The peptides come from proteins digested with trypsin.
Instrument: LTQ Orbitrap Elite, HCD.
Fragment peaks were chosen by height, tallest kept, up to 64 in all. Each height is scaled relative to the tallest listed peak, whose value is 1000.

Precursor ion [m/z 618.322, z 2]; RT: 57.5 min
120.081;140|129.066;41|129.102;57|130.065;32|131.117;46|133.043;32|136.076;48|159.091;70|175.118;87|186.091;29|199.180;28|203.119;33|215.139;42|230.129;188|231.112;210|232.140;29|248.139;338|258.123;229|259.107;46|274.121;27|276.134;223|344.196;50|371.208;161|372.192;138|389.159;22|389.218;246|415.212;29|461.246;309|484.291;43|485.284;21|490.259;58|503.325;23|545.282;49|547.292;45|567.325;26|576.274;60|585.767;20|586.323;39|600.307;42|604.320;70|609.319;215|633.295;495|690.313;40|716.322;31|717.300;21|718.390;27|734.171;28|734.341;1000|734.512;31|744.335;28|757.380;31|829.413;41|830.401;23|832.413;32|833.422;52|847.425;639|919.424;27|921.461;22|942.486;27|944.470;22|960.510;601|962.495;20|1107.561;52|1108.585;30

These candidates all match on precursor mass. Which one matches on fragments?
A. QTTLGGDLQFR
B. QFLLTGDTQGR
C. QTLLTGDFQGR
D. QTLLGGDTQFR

(B)

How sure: secure
Annotated peaks:
120.081,Imm-F
175.118,y_1
215.139,LT internal
232.140,y_2
248.139,a_2
258.123,b_2-H2O
259.107,b_2-NH3
276.134,b_2
371.208,b_3-H2O
372.192,b_3-NH3
389.218,b_3
415.212,y_8-H2O(2+)
461.246,y_4
484.291,b_4-H2O
545.282,y_10-H2O(2+)
576.274,y_5
586.323,b_5-NH3
609.319,parent-H2O(2+)
633.295,y_6
734.341,y_7
757.380,b_7-H2O
829.413,y_8-H2O
830.401,y_8-NH3
847.425,y_8
960.510,y_9